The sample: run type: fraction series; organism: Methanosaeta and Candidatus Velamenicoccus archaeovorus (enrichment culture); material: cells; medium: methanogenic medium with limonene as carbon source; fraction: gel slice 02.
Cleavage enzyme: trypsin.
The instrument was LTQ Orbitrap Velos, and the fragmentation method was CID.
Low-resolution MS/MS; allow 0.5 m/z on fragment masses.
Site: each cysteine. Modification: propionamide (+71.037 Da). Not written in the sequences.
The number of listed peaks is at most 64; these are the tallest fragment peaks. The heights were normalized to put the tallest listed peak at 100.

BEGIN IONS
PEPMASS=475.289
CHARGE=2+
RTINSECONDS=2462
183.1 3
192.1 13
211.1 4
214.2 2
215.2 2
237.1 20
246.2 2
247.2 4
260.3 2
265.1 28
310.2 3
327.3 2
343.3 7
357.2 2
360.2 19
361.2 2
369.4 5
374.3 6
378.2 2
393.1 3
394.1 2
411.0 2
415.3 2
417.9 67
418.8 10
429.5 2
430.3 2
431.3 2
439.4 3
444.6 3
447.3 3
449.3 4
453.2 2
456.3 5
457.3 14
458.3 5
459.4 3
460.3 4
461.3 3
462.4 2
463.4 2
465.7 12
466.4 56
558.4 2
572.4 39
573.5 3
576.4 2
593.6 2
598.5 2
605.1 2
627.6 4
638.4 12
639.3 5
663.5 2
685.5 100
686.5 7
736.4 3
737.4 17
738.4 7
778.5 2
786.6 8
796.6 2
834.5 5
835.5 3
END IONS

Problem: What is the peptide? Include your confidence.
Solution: {"YTIVVNLK": 0.99}

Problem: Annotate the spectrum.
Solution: 237.1 (a(2) or y(4) 2+), 247.2 (b(2)-H2O), 265.1 (b(2)), 343.3 (y(6) 2+), 360.2 (b(3)-H2O), 374.3 (y(3)), 378.2 (b(3)), 449.3 (a(4)), 456.3 (y(4)-NH3), 466.4 (precursor-H2O 2+), 558.4 (b(5)-H2O), 572.4 (y(5)), 573.5 (y(5) isotope), 576.4 (b(5)), 685.5 (y(6)), 686.5 (y(6) isotope)

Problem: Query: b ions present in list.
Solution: b2, b3 and b5.

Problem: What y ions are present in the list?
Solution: y3, y5 and y6.

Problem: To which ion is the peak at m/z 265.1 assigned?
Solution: Identity of m/z 265.1: b(2) - the first 2 residues (YT), charge 1+.

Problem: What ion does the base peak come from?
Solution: You are looking at y(6) at m/z 685.5, which corresponds to the last 6 residues (IVVNLK), charge 1+.